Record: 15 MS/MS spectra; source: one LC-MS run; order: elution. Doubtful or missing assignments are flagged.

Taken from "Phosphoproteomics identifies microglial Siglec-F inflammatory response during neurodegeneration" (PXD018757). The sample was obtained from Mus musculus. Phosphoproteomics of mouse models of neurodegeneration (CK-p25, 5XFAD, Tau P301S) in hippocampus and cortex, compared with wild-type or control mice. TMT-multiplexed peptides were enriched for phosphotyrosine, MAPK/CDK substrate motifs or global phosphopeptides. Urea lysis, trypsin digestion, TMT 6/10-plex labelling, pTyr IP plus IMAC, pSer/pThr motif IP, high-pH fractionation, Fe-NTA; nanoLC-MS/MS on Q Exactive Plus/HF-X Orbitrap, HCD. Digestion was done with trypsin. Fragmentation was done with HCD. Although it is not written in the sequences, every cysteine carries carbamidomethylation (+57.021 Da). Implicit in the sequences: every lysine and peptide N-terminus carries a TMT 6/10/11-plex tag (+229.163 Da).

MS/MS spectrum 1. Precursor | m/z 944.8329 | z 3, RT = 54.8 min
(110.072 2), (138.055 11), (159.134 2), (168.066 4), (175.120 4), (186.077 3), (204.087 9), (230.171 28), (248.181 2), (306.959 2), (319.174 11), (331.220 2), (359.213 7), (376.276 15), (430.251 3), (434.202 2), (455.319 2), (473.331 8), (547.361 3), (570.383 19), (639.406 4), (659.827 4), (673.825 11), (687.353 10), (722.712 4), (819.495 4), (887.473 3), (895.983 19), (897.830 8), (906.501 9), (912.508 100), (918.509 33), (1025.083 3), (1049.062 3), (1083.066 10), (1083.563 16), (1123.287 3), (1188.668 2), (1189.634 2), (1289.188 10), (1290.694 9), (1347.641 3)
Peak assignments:
ion	m/z
y1	376.28
y2	473.33
y3	570.38
b1	359.21
b2	430.25
b5	687.35
b11++	673.83
y2-H2O	455.32
y4-H3PO4	639.41
y6-H3PO4++	547.36
b17-H3PO4++	1083.07
a1	331.22
whole tag	230.17
b17-H3PO4++ 13C	1083.56
Assignment: EAAADTSGREEPPTPKS(ph)PPK (probable, 90%)
PTMs: phosphorylation on S17
Formula: C111[13C]12H202N28[15N]3O42P
Error: +3.3 ppm
Matched intensity: 34%
Precursor neutral mass: 2831.477 Da
Residues the ladder does not order: A3-D5, T6-E11, P12-S17

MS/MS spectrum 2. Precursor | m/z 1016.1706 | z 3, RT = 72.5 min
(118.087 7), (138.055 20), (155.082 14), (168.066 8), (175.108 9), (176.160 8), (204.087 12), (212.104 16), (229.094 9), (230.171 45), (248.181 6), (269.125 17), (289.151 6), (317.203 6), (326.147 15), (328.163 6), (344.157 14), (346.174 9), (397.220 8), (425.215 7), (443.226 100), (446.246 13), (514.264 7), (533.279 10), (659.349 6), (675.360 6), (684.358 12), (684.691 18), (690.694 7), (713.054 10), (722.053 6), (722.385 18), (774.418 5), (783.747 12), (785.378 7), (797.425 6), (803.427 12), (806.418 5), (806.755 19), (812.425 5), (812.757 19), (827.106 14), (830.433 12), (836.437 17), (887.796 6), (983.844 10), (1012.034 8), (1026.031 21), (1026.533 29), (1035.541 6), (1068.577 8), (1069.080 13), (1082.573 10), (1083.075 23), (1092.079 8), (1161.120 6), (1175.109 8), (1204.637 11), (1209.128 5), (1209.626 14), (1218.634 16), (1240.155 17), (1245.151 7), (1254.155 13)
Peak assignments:
ion	m/z
y1	118.09
y2	175.11
y4	289.15
y5	346.17
y6	443.23
y7	514.26
y10	785.38
b1	317.20
b2	446.25
b3	533.28
b8-H3PO4++	659.35
b12-H3PO4++	1026.03
b13-H3PO4++	1082.57
internal-PGG	212.10
internal-GGGG	229.09
internal-PGGG	269.13
internal-PGGGG	326.15
whole tag	230.17
b12-H3PO4++ 13C	1026.53
b13-H3PO4++ 13C	1083.08
Assignment: SESPT(ph)CKSCKSELPSSAPGGGGV (uncertain, 45%); else SESPTCKS(ph)CKSELPSSAPGGGGV (uncertain, 40%); else SESPTCKSCKS(ph)ELPSSAPGGGGV (outside chance, 5%); else SES(ph)PTCKSCKSELPSSAPGGGGV (outside chance, 5%)
Localization is not certain.
Precursor neutral mass: 3045.490 Da

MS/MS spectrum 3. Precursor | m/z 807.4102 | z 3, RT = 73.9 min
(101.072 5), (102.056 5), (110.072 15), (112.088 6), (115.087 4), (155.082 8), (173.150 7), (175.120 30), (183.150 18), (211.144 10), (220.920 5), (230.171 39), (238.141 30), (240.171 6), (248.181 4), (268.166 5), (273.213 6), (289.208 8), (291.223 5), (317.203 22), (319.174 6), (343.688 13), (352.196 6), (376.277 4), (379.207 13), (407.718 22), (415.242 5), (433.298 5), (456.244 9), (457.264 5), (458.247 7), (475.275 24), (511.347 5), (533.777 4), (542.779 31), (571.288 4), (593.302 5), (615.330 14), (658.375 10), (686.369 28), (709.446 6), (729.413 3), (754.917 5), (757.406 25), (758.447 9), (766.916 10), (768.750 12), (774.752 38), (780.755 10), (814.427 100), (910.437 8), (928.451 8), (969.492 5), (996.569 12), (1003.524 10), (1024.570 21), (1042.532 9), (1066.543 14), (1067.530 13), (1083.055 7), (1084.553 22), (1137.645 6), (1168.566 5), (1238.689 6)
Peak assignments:
ion	m/z
y1	175.12
y4	475.28
y4++	238.14
y6++	352.20
b1	317.20
b5	615.33
b6	686.37
b7	757.41
b8	814.43
b10	1024.57
b11	1137.65
b12	1238.69
y4-H2O	457.26
y4-NH3	458.25
y10-H3PO4	1084.55
y10-H3PO4++	542.78
y11-H3PO4++	593.30
y14-H3PO4++	754.92
y21-H3PO4++	1003.52
a1	289.21
a6	658.38
a7	729.41
a10	996.57
parent-H3PO4+++	774.75
internal-GP	155.08
internal-PL-CO	183.15
internal-PL	211.14
internal-GPL	268.17
imm. Q	101.07
imm. R-NH3	112.09
whole tag	230.17
Assignment: SPSGGAAGPLLTPSQS(ph)LDGSRR (uncertain, 50%); else SPSGGAAGPLLTPS(ph)QSLDGSRR (uncertain, 45%)
Localization is not certain.
Precursor neutral mass: 2419.209 Da

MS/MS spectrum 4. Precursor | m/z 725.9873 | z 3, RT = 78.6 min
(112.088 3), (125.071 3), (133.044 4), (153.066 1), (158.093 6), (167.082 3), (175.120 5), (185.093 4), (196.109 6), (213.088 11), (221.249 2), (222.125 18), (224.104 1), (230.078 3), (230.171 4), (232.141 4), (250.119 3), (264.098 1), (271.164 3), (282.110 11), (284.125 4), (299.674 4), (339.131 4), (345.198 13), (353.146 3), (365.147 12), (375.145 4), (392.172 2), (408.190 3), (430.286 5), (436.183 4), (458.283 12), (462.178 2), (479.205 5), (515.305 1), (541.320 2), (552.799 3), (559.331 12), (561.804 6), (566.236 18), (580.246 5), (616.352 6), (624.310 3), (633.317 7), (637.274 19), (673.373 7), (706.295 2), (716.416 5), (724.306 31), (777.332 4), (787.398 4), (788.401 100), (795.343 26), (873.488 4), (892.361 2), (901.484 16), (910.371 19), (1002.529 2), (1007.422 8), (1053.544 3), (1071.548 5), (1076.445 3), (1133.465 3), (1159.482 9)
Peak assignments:
ion	m/z
y1	175.12
y2	232.14
y3	392.17
y4	479.21
y5	566.24
y6	637.27
y7	724.31
y8	795.34
y9	910.37
y10	1007.42
b1	345.20
b2	458.28
b3	559.33
b4	616.35
b5	673.37
b6	788.40
b7	901.48
b8	1002.53
y1-NH3	158.09
y3-NH3	375.15
y4-NH3	462.18
y7-H2O	706.30
y8-H2O	777.33
y9-H2O	892.36
y11-H3PO4	1076.45
b3-H2O	541.32
b9-H3PO4	1071.55
a2	430.29
a7	873.49
internal-PD-CO	185.09
internal-PD	213.09
internal-GGD	230.08
internal-PDA	284.13
imm. R-NH3	112.09
imm. C(cam)	133.04
whole tag	230.17
Assignment: DLTGGDLTS(ph)PDASASSCGR (secure, 98%)
PTMs: phosphorylation on S9
Formula: C80[13C]4H140N24[15N]O38PS
Error: +2.1 ppm
Matched intensity: 74%
Precursor neutral mass: 2174.940 Da
Residues the ladder does not order: none

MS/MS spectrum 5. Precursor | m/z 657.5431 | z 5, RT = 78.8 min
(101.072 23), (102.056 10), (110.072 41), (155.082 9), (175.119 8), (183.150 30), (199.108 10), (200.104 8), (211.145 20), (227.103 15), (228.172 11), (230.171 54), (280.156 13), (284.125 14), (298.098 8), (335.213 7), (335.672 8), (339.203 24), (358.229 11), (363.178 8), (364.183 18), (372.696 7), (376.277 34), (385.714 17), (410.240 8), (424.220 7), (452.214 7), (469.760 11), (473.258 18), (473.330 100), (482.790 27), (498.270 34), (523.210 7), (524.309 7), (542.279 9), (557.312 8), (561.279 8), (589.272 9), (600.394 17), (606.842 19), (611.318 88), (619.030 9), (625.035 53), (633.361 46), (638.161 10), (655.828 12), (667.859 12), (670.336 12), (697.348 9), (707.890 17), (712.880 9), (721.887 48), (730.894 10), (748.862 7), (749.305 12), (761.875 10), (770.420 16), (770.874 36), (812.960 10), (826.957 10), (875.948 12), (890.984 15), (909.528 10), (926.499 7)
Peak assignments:
ion	m/z
y1	376.28
y2	473.33
y3	633.36
y4	770.42
y4++	385.71
y6++	469.76
y7++	498.27
y9++	611.32
y10++	667.86
b1	358.23
b2	473.26
b7++	655.83
b9++	770.87
b11++	875.95
b3-H3PO4	542.28
b4-H3PO4	670.34
b7-H3PO4++	606.84
b8-H2O++	697.35
b9-H3PO4++	721.89
b9-H2O++	761.88
b11-H3PO4++	826.96
b12-H3PO4++	890.98
b13-H3PO4++	926.50
internal-GP	155.08
internal-PL-CO	183.15
internal-EP-CO	199.11
internal-QA	200.10
internal-PL	211.15
internal-EP	227.10
internal-PEG	284.13
internal-HC	298.10
internal-PLQ	339.20
internal-GPAH	363.18
internal-PLQA	410.24
internal-PEGPA	452.21
internal-PEGPAH	589.27
imm. Q	101.07
imm. E	102.06
imm. H	110.07
whole tag	230.17
Assignment: QDS(ph)QGQKTEPLQALPEGPAHCPK (secure, 99%)
PTMs: phosphorylation on S3
Formula: C130[13C]12H231N35[15N]3O46PS
Error: +3.5 ppm
Matched intensity: 75%
Precursor neutral mass: 3282.679 Da
Residues the ladder does not order: S3-K7, T8-E9, P10-L11, Q12-A13, P15-E16, P18-A19

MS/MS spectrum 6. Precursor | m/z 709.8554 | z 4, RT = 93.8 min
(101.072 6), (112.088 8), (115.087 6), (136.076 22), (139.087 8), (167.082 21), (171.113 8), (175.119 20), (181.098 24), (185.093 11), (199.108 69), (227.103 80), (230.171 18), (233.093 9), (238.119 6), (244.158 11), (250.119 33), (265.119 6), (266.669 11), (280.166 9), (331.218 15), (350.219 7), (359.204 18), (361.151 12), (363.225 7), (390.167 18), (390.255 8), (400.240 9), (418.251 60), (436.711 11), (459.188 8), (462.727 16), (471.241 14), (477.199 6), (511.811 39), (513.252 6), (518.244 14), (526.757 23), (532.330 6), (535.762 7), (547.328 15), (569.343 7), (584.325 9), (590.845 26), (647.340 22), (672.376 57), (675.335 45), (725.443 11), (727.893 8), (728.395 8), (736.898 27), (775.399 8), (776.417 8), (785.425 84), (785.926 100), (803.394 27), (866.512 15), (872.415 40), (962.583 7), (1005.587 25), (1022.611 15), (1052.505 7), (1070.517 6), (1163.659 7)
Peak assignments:
ion	m/z
y1	175.12
y3	359.20
y6	725.44
y6++	363.23
y9	1022.61
y9++	511.81
y10++	547.33
y11++	590.85
y12++	672.38
y13++	736.90
y14++	785.43
b1	331.22
b2	418.25
b4	675.34
b5	803.39
y9-NH3	1005.59
y11-NH3	1163.66
y13-H2O++	727.89
y14-H2O++	776.42
b2-H2O	400.24
b6-H3PO4	872.42
b8-H3PO4	1070.52
a2	390.26
a4	647.34
a5	775.40
internal-SP-H2O	167.08
internal-PT-CO	171.11
internal-PT-H2O	181.10
internal-SP	185.09
internal-PT	199.11
internal-PE	227.10
internal-PEY	390.17
internal-PEYS	477.20
imm. Q	101.07
imm. R-NH3	112.09
imm. Y	136.08
whole tag	230.17
y13-H2O++ 13C	728.40
y14++ 13C	785.93
Assignment: TSPCQS(ph)PTVPEYSAPSLPIRPSR (secure, 98%)
PTMs: phosphorylation on S6
Formula: C117[13C]4H196N32[15N]O41PS
Error: +3.4 ppm
Matched intensity: 79%
Precursor neutral mass: 2835.392 Da
Residues the ladder does not order: P3-C4, S6-V9, P15-L17, P18-R20, P21-S22

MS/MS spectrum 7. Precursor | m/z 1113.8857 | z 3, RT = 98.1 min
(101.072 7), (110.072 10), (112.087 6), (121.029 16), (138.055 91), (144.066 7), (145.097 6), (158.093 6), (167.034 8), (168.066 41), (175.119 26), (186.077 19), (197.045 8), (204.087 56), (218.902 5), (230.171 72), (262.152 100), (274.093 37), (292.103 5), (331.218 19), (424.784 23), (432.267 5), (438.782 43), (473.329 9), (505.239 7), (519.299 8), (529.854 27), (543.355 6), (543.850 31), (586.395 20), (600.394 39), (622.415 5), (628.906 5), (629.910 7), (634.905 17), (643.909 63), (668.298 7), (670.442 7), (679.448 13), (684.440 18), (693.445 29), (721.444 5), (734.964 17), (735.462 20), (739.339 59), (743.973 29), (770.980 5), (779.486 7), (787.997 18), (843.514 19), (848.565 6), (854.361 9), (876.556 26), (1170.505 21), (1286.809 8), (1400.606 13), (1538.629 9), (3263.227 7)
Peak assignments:
ion	m/z
y1	175.12
y2	262.15
y4	505.24
y5	668.30
y6	739.34
y7	854.36
y10	1170.51
y12	1400.61
b1	331.22
b2	432.27
b3	519.30
b4	876.56
b4++	438.78
b6++	543.85
b7++	600.39
b8	1286.81
b8++	643.91
b9++	693.45
b10++	743.97
b11++	779.49
b12++	843.51
y1-NH3	158.09
b8-H2O++	634.91
b9-H2O++	684.44
b10-H2O++	734.96
b11-NH3++	770.98
a4	848.57
imm. Q	101.07
imm. R-NH3	112.09
whole tag	230.17
b10-H2O++ 13C	735.46
Assignment: TTSKPLISVTAQSS(ph)TESTQDAYQDSR (favoured, 75%); else TTSKPLISVTAQS(ph)STESTQDAYQDSR (outside chance, 20%)
Localization is not certain.
Precursor neutral mass: 3338.635 Da

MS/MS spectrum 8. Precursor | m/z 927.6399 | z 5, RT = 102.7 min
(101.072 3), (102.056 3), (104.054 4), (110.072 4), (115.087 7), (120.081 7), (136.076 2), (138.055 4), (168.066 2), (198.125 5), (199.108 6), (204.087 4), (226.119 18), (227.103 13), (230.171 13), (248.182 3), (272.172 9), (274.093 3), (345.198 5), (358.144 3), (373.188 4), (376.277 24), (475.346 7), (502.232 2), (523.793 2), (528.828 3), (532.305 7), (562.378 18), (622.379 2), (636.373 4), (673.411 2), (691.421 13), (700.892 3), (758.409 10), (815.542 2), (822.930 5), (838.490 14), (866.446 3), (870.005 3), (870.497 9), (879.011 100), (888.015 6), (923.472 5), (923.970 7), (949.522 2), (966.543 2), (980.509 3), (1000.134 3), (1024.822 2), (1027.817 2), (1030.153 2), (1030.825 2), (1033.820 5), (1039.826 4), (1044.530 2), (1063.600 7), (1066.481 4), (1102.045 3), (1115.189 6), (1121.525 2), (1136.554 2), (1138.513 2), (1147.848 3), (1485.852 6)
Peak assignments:
ion	m/z
y1	376.28
y2	475.35
y3	562.38
y4	691.42
y5	838.49
y6	966.54
y7	1063.60
y7++	532.31
b1	345.20
b3	815.54
b6++	528.83
b8++	636.37
b9++	700.89
b10++	758.41
b11++	822.93
b12++	866.45
b14++	923.47
b16++	1044.53
b17++	1102.05
y4-H2O	673.41
y6-NH3	949.52
y7-NH3++	523.79
b18-H3PO4++	1136.55
internal-PEM	358.14
internal-PQF	373.19
internal-PQFE	502.23
imm. Q	101.07
imm. E	102.06
imm. M	104.05
imm. F	120.08
whole tag	230.17
b14++ 13C	923.97
Assignment: DLKGPSSQEDESGGLEDS(ph)PDRGACSTPEMPQFESVK (favoured, 65%); else DLKGPSSQEDESGGLEDSPDRGACST(ph)PEMPQFESVK (outside chance, 25%); else DLKGPSSQEDESGGLEDSPDRGACS(ph)TPEMPQFESVK (outside chance, 10%)
Localization is not certain.
Precursor neutral mass: 4633.163 Da

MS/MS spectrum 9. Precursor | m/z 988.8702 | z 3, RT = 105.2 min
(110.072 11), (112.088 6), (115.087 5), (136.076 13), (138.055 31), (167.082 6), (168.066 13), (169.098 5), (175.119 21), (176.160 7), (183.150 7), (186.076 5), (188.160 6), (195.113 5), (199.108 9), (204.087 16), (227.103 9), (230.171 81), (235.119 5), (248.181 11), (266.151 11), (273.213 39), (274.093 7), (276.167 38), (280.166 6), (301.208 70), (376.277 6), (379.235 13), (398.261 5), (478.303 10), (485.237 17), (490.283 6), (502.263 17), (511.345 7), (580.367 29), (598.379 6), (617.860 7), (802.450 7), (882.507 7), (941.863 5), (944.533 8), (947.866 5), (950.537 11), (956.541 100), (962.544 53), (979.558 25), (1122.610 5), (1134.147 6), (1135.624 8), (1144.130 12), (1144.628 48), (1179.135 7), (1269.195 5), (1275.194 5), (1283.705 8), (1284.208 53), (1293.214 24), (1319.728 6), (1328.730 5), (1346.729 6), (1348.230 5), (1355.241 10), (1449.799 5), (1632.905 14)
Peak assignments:
ion	m/z
y1	175.12
y2	276.17
y4	502.26
y8	882.51
y9	979.56
y9++	490.28
y16	1632.91
y22++	1144.13
b1	301.21
b2	398.26
b3	511.35
y4-NH3	485.24
y25-H3PO4++	1283.71
b4-H3PO4	580.37
b10-H3PO4++	617.86
b17-H3PO4++	944.53
a1	273.21
internal-PPA	266.15
internal-PPAL	379.24
internal-PPALV	478.30
imm. R-NH3	112.09
whole tag	230.17
Assignment: APLS(ph)PSLNSRPSPISATPPALVPETR (uncertain, 60%); else APLSPS(ph)LNSRPSPISATPPALVPETR (outside chance, 25%); else anything else (outside chance, 15%)
Localization is not certain.
Precursor neutral mass: 2963.589 Da

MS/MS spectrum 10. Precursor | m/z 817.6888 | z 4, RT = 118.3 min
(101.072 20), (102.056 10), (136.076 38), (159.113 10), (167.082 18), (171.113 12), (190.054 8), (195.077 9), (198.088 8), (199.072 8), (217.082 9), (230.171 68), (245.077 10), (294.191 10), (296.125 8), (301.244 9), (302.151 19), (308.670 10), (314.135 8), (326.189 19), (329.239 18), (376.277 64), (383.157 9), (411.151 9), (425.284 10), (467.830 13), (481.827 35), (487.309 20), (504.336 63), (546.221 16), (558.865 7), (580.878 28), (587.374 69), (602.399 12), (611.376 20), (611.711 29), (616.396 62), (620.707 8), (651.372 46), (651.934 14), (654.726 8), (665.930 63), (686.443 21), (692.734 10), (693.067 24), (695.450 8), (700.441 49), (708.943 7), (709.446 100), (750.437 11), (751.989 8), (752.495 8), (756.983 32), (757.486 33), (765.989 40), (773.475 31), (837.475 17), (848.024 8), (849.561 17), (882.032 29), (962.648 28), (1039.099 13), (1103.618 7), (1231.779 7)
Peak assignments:
ion	m/z
y1	376.28
y2	504.34
y3	651.37
y3++	326.19
y4	750.44
y5	837.48
b1	329.24
b3	849.56
b3++	425.28
b4	962.65
b4++	481.83
b6++	580.88
b7	1231.78
b7++	616.40
b8++	665.93
b9++	709.45
b10++	765.99
y2-NH3	487.31
y3-CH4SO	587.37
y3-CH4SO++	294.19
y4-CH4SO	686.44
y5-CH4SO	773.48
b9-H2O++	700.44
b10-H2O++	756.98
b12-H3PO4++	882.03
a1	301.24
internal-AV	171.11
internal-TD-H2O	199.07
internal-TD	217.08
internal-DE	245.08
internal-PTD-H2O	296.13
internal-PTD	314.14
imm. Q	101.07
imm. E	102.06
imm. Y	136.08
whole tag	230.17
b10-H2O++ 13C	757.49
Assignment: VYKLPTAVSLYS(ph)PTDEQSVM(ox)QK (favoured, 80%); else VYKLPTAVS(ph)LYSPTDEQSVM(ox)QK (outside chance, 10%)
Localization is not certain.
Precursor neutral mass: 3266.726 Da

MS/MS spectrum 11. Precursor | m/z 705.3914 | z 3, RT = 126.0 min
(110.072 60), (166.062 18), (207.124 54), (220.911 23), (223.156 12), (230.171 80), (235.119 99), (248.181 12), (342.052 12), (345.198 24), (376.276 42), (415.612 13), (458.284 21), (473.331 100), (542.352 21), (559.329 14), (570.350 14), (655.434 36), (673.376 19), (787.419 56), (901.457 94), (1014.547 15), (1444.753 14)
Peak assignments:
ion	m/z
y1	376.28
y2	473.33
b1	345.20
b2	458.28
b3	559.33
b4	673.38
b5	787.42
b6	901.46
b7	1014.55
y3-H3PO4	542.35
y4-H3PO4	655.43
internal-PH-CO	207.12
internal-PH	235.12
imm. H	110.07
whole tag	230.17
Assignment: DLTNNNIPHLLS(ph)PK (secure, 99%)
PTMs: phosphorylation on S12
Formula: C85[13C]8H155N22[15N]2O29P
Error: +8.8 ppm
Matched intensity: 86%
Precursor neutral mass: 2113.152 Da
Residues the ladder does not order: P8-S12

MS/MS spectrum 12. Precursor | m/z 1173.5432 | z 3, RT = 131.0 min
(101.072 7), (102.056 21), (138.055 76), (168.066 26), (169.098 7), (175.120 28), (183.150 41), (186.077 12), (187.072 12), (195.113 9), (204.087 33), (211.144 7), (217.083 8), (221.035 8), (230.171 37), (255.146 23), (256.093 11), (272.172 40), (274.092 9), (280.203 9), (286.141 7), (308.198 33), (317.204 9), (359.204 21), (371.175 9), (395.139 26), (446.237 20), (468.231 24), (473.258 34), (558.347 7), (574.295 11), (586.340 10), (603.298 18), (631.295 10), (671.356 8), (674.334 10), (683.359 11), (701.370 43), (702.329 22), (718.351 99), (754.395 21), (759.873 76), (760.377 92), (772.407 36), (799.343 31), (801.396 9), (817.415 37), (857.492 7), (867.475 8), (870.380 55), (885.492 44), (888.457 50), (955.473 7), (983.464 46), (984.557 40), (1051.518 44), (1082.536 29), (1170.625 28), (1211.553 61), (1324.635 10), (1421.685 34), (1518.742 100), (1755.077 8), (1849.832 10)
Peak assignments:
ion	m/z
y1	175.12
y2	272.17
y3	359.20
y4	446.24
y5	574.30
y7	718.35
y8	817.42
y9	888.46
y10	1051.52
y11	1211.55
y12	1324.64
y13	1421.69
y14	1518.74
y14++	759.87
b1	317.20
b5	799.34
b6	870.38
b7	983.46
b8	1082.54
y2-NH3	255.15
b3-H3PO4	473.26
b4-H3PO4	586.34
b5-H3PO4	701.37
b6-H3PO4	772.41
b7-H3PO4	885.49
b8-H3PO4	984.56
b10-H3PO4	1170.63
a7	955.47
internal-PI-CO	183.15
internal-DA	187.07
internal-PP	195.11
internal-PI	211.14
internal-SE	217.08
internal-VAD	286.14
internal-PPI	308.20
internal-PIC	371.18
internal-CYA	395.14
internal-PPIC	468.23
internal-PPICY	631.30
internal-PPICYA	702.33
imm. Q	101.07
imm. E	102.06
whole tag	230.17
y14++ 13C	760.38
Assignment: SSS(ph)LDALVADSEGEGGSEPPICYAVGSQSSPR (uncertain, 50%); else SS(ph)SLDALVADSEGEGGSEPPICYAVGSQSSPR (uncertain, 45%)
Localization is not certain.
Precursor neutral mass: 3517.608 Da

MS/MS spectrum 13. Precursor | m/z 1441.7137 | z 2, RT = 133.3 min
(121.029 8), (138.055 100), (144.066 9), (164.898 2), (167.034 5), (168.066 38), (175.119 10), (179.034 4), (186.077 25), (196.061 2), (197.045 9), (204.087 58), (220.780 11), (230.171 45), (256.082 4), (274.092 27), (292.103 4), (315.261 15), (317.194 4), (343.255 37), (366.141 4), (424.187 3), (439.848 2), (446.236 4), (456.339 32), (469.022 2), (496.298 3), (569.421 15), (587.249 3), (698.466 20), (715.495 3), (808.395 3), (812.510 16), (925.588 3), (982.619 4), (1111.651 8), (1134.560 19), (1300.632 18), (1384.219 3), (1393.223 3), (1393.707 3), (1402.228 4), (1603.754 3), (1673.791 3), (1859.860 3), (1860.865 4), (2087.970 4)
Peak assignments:
ion	m/z
y1	175.12
y3	317.19
y4	446.24
y7	808.40
y10	1134.56
b1	343.26
b2	456.34
b3	569.42
b4	698.47
b5	812.51
b6	925.59
b7	982.62
b8	1111.65
y12-H3PO4	1300.63
y16-H3PO4	1673.79
y18-H3PO4	1859.86
a1	315.26
whole tag	230.17
y18-H3PO4 13C	1860.87
Assignment: ILLENLGEASSQPS(ph)PTQYAQEAAR (probable, 95%)
PTMs: phosphorylation on S14
Formula: C118[13C]4H198N32[15N]O45P
Error: +2.3 ppm
Matched intensity: 43%
Precursor neutral mass: 2881.413 Da
Residues the ladder does not order: A9-S14, P15-Q17, Y18-Q20

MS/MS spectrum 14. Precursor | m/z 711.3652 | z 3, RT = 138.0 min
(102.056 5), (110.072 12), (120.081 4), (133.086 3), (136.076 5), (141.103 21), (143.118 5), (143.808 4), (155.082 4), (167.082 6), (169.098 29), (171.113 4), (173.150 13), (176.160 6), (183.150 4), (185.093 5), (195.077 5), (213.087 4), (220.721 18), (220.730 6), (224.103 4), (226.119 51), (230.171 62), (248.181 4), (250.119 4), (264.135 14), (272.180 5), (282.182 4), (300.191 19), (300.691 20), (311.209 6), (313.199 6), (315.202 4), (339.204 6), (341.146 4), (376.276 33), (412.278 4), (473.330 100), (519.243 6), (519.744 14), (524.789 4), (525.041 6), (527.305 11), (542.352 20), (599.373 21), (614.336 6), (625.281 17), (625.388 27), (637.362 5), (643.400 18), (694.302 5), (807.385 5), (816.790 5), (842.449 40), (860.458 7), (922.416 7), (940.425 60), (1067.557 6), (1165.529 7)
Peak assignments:
ion	m/z
y1	376.28
y2	473.33
b3	625.28
b6	940.43
b9	1165.53
y3-H3PO4	542.35
y4-H3PO4	643.40
b2-H3PO4	412.28
b3-H3PO4	527.31
b4-H3PO4	614.34
b4-H2O	694.30
b5-H2O	807.39
b6-H3PO4	842.45
b6-H2O	922.42
b9-H3PO4	1067.56
internal-PA-CO	141.10
internal-GL-CO	143.12
internal-PA	169.10
internal-GL	171.11
internal-DP-CO	185.09
internal-DP	213.09
internal-PAG	226.12
internal-PAGL	339.20
internal-DPAG	341.15
whole tag	230.17
Assignment: S(ph)LDSLDPAGLLTS(ph)PK (secure, 98%)
PTMs: phosphorylation on S1 and phosphorylation on S13
Formula: C82[13C]8H154N18[15N]2O34P2
Error: +5.5 ppm
Matched intensity: 66%
Precursor neutral mass: 2131.074 Da
Residues the ladder does not order: S1-D3, S4-D6, P7-G9, L10-S13

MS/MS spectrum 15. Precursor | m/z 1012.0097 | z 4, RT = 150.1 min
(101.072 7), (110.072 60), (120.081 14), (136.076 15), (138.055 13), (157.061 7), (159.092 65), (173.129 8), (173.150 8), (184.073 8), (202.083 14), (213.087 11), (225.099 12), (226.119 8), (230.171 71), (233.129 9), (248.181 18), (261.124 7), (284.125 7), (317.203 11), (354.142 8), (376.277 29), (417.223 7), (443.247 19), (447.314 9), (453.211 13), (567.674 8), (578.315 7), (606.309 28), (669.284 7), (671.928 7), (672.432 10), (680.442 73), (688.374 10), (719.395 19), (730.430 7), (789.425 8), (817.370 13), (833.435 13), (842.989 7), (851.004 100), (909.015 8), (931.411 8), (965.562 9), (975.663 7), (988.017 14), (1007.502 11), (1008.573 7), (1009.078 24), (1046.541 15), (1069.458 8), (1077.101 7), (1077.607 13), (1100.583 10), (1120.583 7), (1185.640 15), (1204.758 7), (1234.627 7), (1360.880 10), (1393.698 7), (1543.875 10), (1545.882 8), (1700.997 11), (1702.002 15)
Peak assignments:
ion	m/z
y1	376.28
y4	975.66
y7++	680.44
y10	1701.00
y10++	851.00
y10+++	567.67
y13++	1008.57
y14++	1077.10
b1	317.20
b5	817.37
b6	931.41
y7-NH3++	671.93
b3-H3PO4	443.25
b4-H3PO4	606.31
b5-H3PO4	719.40
b6-H3PO4	833.44
b9-H3PO4	1120.58
b10-H3PO4	1234.63
parent-H2O++++	1007.50
internal-NS-H2O	184.07
internal-NS	202.08
internal-DP	213.09
internal-HS	225.10
internal-SEH	354.14
internal-HSLD	453.21
imm. H	110.07
imm. Y	136.08
imm. W	159.09
whole tag	230.17
y7-NH3++ 13C	672.43
y14++ 13C	1077.61
y10 13C	1702.00
Assignment: SGS(ph)YLNSSINSAWSEHSLDPEDIRDELKK (probable, 90%)
PTMs: phosphorylation on S3
Formula: C164[13C]12H278N42[15N]3O61P
Error: +0.3 ppm
Matched intensity: 69%
Precursor neutral mass: 4044.010 Da
Residues the ladder does not order: G2-L5, S7-E15, S17-D19, P20-D22, I23-D25, E26-K28